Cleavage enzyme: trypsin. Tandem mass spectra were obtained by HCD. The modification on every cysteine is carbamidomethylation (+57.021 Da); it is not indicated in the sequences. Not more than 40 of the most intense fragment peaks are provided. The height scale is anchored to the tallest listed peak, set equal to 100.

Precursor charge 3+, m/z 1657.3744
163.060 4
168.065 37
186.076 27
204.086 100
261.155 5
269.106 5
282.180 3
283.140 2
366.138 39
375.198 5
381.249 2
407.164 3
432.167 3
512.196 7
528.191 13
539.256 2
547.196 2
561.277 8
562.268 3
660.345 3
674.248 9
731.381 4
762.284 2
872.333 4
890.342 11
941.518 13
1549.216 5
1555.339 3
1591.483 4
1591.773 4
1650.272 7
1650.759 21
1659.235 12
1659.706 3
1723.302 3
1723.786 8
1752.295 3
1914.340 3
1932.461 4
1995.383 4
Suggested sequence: not identified
Precursor neutral mass: 4969.101 Da